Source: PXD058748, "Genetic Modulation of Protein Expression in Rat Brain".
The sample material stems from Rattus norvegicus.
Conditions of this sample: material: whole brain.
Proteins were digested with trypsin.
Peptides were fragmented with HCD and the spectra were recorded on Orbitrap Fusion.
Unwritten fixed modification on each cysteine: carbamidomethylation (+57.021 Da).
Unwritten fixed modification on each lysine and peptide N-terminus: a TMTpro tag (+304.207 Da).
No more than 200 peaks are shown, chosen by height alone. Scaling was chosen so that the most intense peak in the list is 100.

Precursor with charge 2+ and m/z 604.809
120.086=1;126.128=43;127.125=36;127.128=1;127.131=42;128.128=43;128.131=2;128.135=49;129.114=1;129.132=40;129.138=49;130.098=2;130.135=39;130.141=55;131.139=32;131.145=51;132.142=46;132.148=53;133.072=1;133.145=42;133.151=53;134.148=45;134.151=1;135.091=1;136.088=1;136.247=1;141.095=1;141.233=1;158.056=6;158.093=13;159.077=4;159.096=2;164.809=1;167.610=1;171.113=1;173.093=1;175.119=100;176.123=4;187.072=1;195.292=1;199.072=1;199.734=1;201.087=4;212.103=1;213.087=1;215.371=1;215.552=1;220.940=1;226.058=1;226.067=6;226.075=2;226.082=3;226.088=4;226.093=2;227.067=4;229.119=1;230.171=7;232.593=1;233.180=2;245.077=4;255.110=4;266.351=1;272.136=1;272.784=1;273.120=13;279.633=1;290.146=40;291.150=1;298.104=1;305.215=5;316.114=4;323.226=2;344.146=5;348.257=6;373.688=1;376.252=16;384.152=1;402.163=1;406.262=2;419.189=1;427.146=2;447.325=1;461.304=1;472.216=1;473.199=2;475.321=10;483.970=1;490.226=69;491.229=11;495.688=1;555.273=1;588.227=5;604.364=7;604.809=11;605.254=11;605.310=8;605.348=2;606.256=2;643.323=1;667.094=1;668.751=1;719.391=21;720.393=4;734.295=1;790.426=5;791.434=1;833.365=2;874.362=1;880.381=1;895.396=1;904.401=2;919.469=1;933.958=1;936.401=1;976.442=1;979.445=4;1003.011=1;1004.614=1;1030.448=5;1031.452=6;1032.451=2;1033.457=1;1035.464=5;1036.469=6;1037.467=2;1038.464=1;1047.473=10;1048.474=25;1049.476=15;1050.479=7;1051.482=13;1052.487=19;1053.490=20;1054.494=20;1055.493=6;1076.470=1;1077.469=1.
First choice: AVEDAEDR
How sure: 99%
Formula: C43[13C]7H82N12[15N]2O20 | Matched intensity: 80% | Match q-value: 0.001 | Protein: Signal peptide peptidase-like 2A (Sppl2a, A0A0G2JYA3) | Position in protein: 203-210 | Observed mass: 1207.603 Da | Stretches of unproven order: E3-D4
Fragment matches:
- 175.119: y_1
- 290.146: y_2
- 419.189: y_3
- 490.226: y_4
- 734.295: y_6
- 833.365: y_7
- 376.252: b_1
- 475.321: b_2
- 719.391: b_4
- 790.426: b_5
- 919.469: b_6
- 158.093: y_1-NH3
- 272.136: y_2-H2O
- 273.120: y_2-NH3
- 402.163: y_3-NH3
- 472.216: y_4-H2O
- 473.199: y_4-NH3
- 588.227: y_5-NH3
- 348.257: a_1
- 447.325: a_2
- 604.809: parent 2+
- 159.077: DA-CO internal
- 173.093: AE-CO internal
- 187.072: DA internal
- 201.087: AE internal
- 227.067: ED-H2O internal
- 229.119: VE internal
- 245.077: ED internal
- 298.104: EDA-H2O internal
- 316.114: EDA internal
- 344.146: VED internal
- 129.114: imm(R)
- 305.215: tag ion
- 126.128: reporter
- 127.125: reporter
- 127.128: reporter
- 127.131: reporter
- 128.128: reporter
- 128.131: reporter
- 128.135: reporter
- 129.132: reporter
- 129.138: reporter
- 130.135: reporter
- 130.141: reporter
- 131.139: reporter
- 131.145: reporter
- 132.142: reporter
- 132.148: reporter
- 133.145: reporter
- 133.151: reporter
- 134.148: reporter
- 134.151: reporter
- 159.096: y_1-NH3 M+1
- 176.123: y_1 M+1
- 291.150: y_2 M+1
- 491.229: y_4 M+1
- 605.310: parent 2+ M+1
- 720.393: b_4 M+1
- 791.434: b_5 M+1